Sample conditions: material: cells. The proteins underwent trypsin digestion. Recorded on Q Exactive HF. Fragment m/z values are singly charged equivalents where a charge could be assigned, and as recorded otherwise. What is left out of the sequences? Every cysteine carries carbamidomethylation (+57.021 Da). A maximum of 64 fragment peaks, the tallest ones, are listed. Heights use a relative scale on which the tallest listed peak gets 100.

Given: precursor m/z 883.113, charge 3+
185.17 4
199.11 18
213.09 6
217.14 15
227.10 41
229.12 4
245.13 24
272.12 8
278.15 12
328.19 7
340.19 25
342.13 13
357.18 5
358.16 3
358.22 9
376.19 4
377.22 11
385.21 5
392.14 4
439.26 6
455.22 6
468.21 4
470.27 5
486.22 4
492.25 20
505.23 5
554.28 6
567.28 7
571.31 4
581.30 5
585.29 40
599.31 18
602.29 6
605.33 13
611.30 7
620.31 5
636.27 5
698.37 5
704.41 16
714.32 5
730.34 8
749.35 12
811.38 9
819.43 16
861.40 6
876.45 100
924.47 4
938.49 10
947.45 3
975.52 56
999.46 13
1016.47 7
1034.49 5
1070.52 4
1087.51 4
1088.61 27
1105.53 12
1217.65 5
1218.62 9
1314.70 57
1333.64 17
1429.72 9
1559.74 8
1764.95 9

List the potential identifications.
{"LMLFDEPTSALDPELVGDVLDVMK": "confident"}

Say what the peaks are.
- y2+ +MK, 278.15
- y3+ +V, 377.22
- y4+ +D, 492.25
- y5+ +L, 605.33
- y6+ +V, 704.41
- y7+ +D, 819.43
- y8+ +G, 876.45
- y9+ +V, 975.52
- y10+ +L, 1088.61
- y11+ +E, 1217.65
- y12+ +P, 1314.70
- y13+ +D, 1429.72
- b2+ +LM, 245.13
- b3+ +L, 358.22
- b5+ +FD, 620.31
- b6+ +E, 749.35
- b8+ +PT, 947.45
- b9+ +S, 1034.49
- b10+ +A, 1105.53
- b12+ +LD, 1333.64
- b14+ +PE, 1559.74
- b9-H2O+, 1016.47
- b10-H2O+, 1087.51
- a2+, 217.14
- int. PT, 199.11
- int. DP, 213.09
- int. EP, 227.10
- int. LD, 229.12
- int. VGD, 272.12
- int. DVL, 328.19
- int. PEL, 340.19
- int. DEP, 342.13
- int. PTSA, 357.18
- int. LFD, 376.19
- int. LVGD, 385.21
- int. FDE, 392.14
- int. PELV, 439.26
- int. LDPE, 455.22
- int. PTSAL, 470.27
- int. LFDE, 505.23
- int. PTSALD, 585.29
- int. PELVGD, 611.30

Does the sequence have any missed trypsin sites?
No site was missed.

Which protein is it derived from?
Glutamine transport ATP-binding protein GlnQ (glnQ5, A0ABY3YZP6), residues 174 to 197.